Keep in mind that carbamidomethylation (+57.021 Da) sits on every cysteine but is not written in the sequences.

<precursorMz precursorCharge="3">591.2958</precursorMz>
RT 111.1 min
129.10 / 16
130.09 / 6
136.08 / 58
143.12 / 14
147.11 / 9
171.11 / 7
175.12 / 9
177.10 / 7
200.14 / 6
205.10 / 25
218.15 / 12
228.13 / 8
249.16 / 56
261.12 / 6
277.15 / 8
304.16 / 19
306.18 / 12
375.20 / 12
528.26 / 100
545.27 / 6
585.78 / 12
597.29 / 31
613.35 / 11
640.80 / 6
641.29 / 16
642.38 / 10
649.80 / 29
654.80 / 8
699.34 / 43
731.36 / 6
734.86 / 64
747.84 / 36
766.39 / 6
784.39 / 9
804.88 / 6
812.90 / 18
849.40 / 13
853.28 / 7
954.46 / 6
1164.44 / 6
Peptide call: FGVAVQDPETDQGRPR
Estimated probability: 99%
Elemental formula: C75H118N24O26
Calculated mass: 1770.8649 Da
Precursor mass error: +0.4 ppm
Residues the ladder does not order: P8-D11, Q12-P15
Fragment ions:
129.10 / 16 "?"
130.09 / 6 "?"
136.08 / 58 "?"
143.12 / 14 "int(VA-CO)"
147.11 / 9 "?"
171.11 / 7 "int(VA)"
175.12 / 9 "y1"
177.10 / 7 "a2"
200.14 / 6 "int(VQ-CO)"
205.10 / 25 "b2"
218.15 / 12 "?"
228.13 / 8 "int(VQ)"
249.16 / 56 "?"
261.12 / 6 "?"
277.15 / 8 "?"
304.16 / 19 "b3"
306.18 / 12 "?"
375.20 / 12 "b4"
528.26 / 100 "y9 2+"
545.27 / 6 "?"
585.78 / 12 "y10 2+"
597.29 / 31 "?"
613.35 / 11 "y5"
640.80 / 6 "y11-H2O 2+"
641.29 / 16 "y11-NH3 2+"
642.38 / 10 "?"
649.80 / 29 "y11 2+"
654.80 / 8 "?"
699.34 / 43 "y12 2+"
731.36 / 6 "?"
734.86 / 64 "y13 2+"
747.84 / 36 "?"
766.39 / 6 "?"
784.39 / 9 "y14 2+"
804.88 / 6 "?"
812.90 / 18 "y15 2+"
849.40 / 13 "?"
853.28 / 7 "?"
954.46 / 6 "?"
1164.44 / 6 "?"

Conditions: The study examines how naturally resistant marine Synechococcus cyanobacteria resist infection by specialist and generalist cyanophages, and whether resistance acts outside the cell (blocking entry) or inside it (arrest during infection). Proteomics was run on cyanobacterial cultures infected with cyanophages, plus an uninfected culture. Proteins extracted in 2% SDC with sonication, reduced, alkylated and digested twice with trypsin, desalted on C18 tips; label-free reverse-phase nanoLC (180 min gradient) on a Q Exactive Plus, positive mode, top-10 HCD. Conditions of this sample: organism: Synechococcus; treatment: cyanophage infection. Digestion enzyme: trypsin. Fragmentation | HCD.